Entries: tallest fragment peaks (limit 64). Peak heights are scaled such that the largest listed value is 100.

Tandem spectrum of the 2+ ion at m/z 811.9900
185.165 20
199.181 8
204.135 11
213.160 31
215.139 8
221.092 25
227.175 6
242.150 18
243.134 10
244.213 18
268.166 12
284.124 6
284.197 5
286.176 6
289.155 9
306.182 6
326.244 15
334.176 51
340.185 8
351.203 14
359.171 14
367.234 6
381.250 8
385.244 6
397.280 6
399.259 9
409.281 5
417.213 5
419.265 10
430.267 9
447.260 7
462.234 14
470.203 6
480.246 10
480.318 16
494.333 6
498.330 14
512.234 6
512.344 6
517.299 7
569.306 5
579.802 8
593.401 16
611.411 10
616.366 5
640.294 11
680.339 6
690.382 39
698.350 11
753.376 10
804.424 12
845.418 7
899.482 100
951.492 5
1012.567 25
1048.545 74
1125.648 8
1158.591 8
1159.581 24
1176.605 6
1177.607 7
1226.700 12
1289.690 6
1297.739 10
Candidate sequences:
* VLIATLIPGEVEQLK - almost certain
Modifications: none | Molecular formula: C75H131N17O22 | Error: -0.0 ppm | Matched intensity: 40% | Bonds covered: 8 of 14 | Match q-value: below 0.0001 | Protein match: Nucleoplasmin-like domain-containing protein (EHI_147550, C4M6L9) | Protein's organism: Entamoeba histolytica | Measured neutral mass: 1621.965 Da
Fragment annotation: 185.17 = a2; 213.16 = b2; 268.17 = internal IPG; 284.12 = internal PGE; 286.18 = internal IAT; 326.24 = b3; 381.25 = internal LIPG; 397.28 = b4; 399.26 = internal LIAT; 480.32 = b5-H2O; 498.33 = b5; 512.23 = internal PGEVE; 517.30 = y4; 593.40 = b6-H2O; 611.41 = b6; 616.37 = y5; 640.29 = internal PGEVEQ; 899.48 = y8; 1012.57 = y9; 1125.65 = y10; 1226.70 = y11; 1297.74 = y12

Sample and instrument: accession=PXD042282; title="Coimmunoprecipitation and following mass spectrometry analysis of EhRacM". Sampled organism(s): Entamoeba histolytica HM-1:IMSS. Recorded for this sample: strain: HM-1:IMSS; material: trophozoites; genotype: HA-EhRacM overexpression; treatment: DSP crosslinking; medium: BIS medium; extract: anti-HA co-immunoprecipitation eluate. Proteins were cut into peptides with trypsin. Acquired on Orbitrap Fusion Lumos.